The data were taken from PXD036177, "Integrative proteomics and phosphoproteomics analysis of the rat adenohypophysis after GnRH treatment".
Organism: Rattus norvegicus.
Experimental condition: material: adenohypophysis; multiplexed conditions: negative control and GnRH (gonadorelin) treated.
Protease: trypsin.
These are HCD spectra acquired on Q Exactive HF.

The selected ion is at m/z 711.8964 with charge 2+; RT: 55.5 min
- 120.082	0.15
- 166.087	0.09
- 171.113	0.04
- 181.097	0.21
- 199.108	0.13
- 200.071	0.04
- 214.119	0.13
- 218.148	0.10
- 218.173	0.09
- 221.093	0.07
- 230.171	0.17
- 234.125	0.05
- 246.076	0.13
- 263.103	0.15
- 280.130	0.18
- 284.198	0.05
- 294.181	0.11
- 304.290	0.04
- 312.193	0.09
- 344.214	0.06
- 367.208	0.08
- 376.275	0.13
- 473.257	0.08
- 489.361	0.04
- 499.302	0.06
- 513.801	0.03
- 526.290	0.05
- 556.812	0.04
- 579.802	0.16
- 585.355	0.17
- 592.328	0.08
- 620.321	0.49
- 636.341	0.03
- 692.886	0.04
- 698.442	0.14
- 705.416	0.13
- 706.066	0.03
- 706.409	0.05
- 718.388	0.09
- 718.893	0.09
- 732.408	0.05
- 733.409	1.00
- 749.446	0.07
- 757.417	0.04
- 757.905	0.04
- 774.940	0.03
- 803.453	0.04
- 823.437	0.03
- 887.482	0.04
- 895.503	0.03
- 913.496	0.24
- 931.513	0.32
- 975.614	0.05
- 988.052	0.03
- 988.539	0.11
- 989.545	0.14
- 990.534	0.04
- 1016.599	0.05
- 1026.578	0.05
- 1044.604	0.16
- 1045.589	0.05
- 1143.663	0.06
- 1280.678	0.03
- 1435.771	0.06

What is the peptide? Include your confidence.
(tmt)-ENFIPTIVNF (confidence 98%)

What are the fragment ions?
166.09 is y1 | 280.13 is y2 | 473.26 is b2 | 620.32 is b3 | 733.41 is b4 | 931.51 is b6 | 1044.60 is b7 | 1143.66 is b8 | 263.10 is y2-NH3 | 913.50 is b6-H2O | 1026.58 is b7-H2O | 592.33 is a3 | 705.42 is a4 | 1016.60 is a7 | 171.11 is internal PT-CO | 181.10 is internal PT-H2O | 199.11 is internal PT | 214.12 is internal VN | 294.18 is internal IPT-H2O | 312.19 is internal IPT | 120.08 is imm. F | 230.17 is whole tag

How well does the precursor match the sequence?
A theoretical m/z of 711.8952 puts the error at +1.7 ppm.

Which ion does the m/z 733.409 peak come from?
You are looking at b4 at m/z 733.409, which corresponds to the first 4 residues (ENFI), charge 1+.